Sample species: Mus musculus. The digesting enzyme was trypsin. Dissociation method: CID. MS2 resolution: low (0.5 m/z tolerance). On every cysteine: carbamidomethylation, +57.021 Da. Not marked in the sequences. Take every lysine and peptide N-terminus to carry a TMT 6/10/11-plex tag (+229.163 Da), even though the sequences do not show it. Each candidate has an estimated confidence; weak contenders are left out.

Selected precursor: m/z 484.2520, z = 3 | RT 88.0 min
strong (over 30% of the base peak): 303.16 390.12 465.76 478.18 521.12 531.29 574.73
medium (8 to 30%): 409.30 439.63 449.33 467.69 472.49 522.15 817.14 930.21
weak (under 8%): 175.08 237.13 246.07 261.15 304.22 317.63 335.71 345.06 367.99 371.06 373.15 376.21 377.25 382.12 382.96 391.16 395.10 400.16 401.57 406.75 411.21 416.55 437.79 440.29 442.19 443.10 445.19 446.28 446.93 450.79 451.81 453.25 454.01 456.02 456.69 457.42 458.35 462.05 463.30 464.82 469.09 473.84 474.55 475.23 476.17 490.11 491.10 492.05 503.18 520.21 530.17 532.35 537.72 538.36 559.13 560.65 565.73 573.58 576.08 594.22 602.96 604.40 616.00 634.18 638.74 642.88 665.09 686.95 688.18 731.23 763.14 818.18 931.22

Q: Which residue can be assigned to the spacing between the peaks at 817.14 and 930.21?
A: The peaks are 113.07 apart, matching leucine or isoleucine (L/I) with residue mass 113.08.

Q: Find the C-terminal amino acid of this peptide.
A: That is arginine (R).

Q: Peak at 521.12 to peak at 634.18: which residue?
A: Peak-to-peak difference 113.06; matches leucine or isoleucine (L/I), residue mass 113.08.

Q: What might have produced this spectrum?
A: DITEEIMSGAR (prob. 99%)

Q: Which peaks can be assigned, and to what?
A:
- y2, 246.07
- y5++, 261.15
- y3, 303.16
- y6++, 317.63
- b1, 345.06
- y4, 390.12
- y4 M+1, 391.16
- b5++, 409.30
- b2, 458.35
- b6++, 465.76
- prec-H2O+++, 478.18
- y5, 521.12
- y5 M+1, 522.15
- b7++ or a3, 531.29
- b8++, 574.73
- y6, 634.18
- b10++, 638.74
- b4, 688.18
- y7, 763.14
- b5, 817.14
- b5 M+1, 818.18
- b6, 930.21
- b6 M+1, 931.22

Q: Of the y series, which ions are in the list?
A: y2, y3, y4, y5, y6 and y7.

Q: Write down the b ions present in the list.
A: b1, b2, b4, b5, b6, b8 and b10.